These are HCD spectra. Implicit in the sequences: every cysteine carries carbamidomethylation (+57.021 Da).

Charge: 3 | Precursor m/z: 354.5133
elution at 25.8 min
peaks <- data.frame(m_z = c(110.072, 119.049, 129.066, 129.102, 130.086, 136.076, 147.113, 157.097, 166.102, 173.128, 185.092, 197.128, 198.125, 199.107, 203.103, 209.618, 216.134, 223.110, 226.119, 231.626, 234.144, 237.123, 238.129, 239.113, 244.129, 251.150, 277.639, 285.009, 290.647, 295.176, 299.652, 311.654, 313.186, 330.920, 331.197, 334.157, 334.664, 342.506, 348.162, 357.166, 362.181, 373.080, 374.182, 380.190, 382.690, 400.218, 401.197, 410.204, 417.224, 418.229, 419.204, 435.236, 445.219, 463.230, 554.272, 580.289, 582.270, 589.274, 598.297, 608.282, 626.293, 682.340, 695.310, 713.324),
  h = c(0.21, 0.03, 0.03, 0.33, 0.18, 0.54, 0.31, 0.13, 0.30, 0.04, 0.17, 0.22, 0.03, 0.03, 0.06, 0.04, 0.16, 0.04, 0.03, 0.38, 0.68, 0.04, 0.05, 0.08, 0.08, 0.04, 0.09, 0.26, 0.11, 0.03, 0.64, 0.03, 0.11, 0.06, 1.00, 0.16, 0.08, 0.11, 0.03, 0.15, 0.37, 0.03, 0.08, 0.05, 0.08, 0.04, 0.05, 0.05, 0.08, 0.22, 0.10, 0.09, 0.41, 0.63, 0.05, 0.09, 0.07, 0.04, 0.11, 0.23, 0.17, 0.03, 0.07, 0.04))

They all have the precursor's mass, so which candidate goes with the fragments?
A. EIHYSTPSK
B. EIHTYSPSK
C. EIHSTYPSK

B, namely EIHTYSPSK. Matches (b and y ions) = 7 for A, 9 for B and 7 for C.

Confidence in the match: 0.99
Annotated peaks:
110.072	Imm-H
129.102	y1-18
130.086	y1-17
136.076	Imm-Y
147.113	y1
157.097	y3-18^2
166.102	y3^2
185.092	SP internal
209.618	y4^2
216.134	y2-18
234.144	y2
239.113	HT internal
251.150	IH internal
313.186	y3-18
331.197	y3
357.166	b6-18^2
362.181	b3-18
380.190	b3
400.218	y4-18
410.204	y7^2
418.229	y4
463.230	b4-18
626.293	b5-18
682.340	y6
713.324	b6-18